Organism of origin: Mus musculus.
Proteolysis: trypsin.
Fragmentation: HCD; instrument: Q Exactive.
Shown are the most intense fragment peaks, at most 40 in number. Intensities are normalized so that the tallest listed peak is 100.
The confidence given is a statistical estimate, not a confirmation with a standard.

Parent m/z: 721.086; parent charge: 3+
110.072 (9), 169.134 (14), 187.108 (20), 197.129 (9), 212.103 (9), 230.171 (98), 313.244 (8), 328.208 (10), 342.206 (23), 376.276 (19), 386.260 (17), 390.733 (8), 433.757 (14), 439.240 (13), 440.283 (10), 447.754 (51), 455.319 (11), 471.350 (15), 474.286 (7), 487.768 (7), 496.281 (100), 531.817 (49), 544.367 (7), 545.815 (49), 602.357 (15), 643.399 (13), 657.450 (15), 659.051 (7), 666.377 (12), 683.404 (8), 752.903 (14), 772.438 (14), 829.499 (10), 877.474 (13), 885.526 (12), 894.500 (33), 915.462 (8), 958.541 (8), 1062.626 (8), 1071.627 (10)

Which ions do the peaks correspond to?
187.108 y2 +PA; 544.367 y3 +K(+229.16); 657.450 y4 +L; 829.499 y6 +GD; 958.541 y7 +E; 1071.627 y8 +I; 683.404 b4; 342.206 b4^2; 390.733 b5^2 +P; 894.500 b6 +N; 447.754 b6^2; 496.281 b7^2 +P; 545.815 b8^2 +V; 602.357 b9^2 +I; 752.903 b12^2 +EGD; 440.283 b2-NH3; 666.377 b4-NH3; 877.474 b6-NH3; 439.240 b6-NH3^2; 487.768 b7-NH3^2; 169.134 int. PV-CO; 197.129 int. PV; 212.103 int. PN; 455.319 int. K(+229.16)P; 471.350 int. LK(+229.16); 643.399 int. GDLK(+229.16); 230.171 cleaved tag

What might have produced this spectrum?
(+229.16)-ARPEPNPVIEGDLK(+229.16)PA
ID confidence: 0.99

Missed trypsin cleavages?
Missed sites: 0.

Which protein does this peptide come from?
NADH dehydrogenase [ubiquinone] 1 alpha subcomplex subunit 8 (Ndufa8, Q9DCJ5), residues 146 to 161.

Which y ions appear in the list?
y2, y3, y4, y6, y7 and y8.

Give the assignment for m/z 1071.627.
The peak at m/z 1071.627 is y8: the last 8 residues (IEGDLKPA), charge 1+.